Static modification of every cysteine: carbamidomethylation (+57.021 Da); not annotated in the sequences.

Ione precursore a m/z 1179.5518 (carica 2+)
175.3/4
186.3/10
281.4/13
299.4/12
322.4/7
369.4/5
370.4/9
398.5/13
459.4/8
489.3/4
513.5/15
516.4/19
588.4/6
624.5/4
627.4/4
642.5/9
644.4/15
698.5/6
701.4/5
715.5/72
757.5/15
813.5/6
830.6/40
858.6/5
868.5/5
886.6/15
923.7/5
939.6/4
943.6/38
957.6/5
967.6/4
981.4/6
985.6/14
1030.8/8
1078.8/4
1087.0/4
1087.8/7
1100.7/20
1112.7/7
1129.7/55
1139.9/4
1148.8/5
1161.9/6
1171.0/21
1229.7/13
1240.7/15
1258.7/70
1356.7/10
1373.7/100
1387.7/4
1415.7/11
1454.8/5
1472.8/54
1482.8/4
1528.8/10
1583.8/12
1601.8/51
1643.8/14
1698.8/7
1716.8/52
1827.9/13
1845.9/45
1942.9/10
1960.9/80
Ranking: {"GKLVDEDEVDEWLDAQGHFR": "99%"}
Elemental formula: C103H152N28O36
Monoisotopic mass: 2357.0924 Da
Precursor error: -1.4 ppm
Bonds covered: 18 of 19
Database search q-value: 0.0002
Precursor neutral mass: 2357.089 Da
Residues the ladder does not order: G1-K2
Assigned peaks: 175.3: y1 | 186.3: b2 | 281.4: b3-H2O | 299.4: b3 | 322.4: y2 | 370.4: a4 | 398.5: b4 | 459.4: y3 | 513.5: b5 | 516.4: y4 | 624.5: b6-H2O | 627.4: y5-NH3 | 642.5: b6 | 644.4: y5 | 698.5: y6-NH3 | 715.5: y6 | 757.5: b7 | 813.5: y7-NH3 | 830.6: y7 | 858.6: a8 | 868.5: b8-H2O | 886.6: b8 | 923.7: y15(2+) | 943.6: y8 | 957.6: a9 | 967.6: b9-H2O | 985.6: b9 | 1030.8: y17(2+) | 1087.0: y18(2+) | 1100.7: b10 | 1112.7: y9-NH3 | 1129.7: y9 | 1171.0: p-H2O(2+) | 1229.7: b11 | 1240.7: y10-H2O | 1258.7: y10 | 1356.7: y11-NH3 | 1373.7: y11 | 1387.7: a12 | 1415.7: b12 | 1454.8: y12-H2O | 1472.8: y12 | 1528.8: b13 | 1583.8: y13-H2O | 1601.8: y13 | 1643.8: b14 | 1698.8: y14-H2O | 1716.8: y14 | 1827.9: y15-H2O | 1845.9: y15 | 1942.9: y16-H2O | 1960.9: y16

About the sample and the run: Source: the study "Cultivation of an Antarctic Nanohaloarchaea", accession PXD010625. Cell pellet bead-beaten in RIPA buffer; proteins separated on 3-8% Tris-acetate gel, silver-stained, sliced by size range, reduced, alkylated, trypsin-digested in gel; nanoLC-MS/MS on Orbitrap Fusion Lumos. Experimental condition: run type: fraction series; organism: Candidatus Nanohaloarchaeum antarcticus with Halorubrum lacusprofundi (enrichment co-culture); material: cells (whole cell protein extract); extract: SDS-PAGE gel slice, in-gel trypsin digest; fraction: gel slice 52-95 kDa. For digestion, trypsin was used. Recorded on Orbitrap Fusion Lumos. MS2 resolution: low (0.5 m/z tolerance).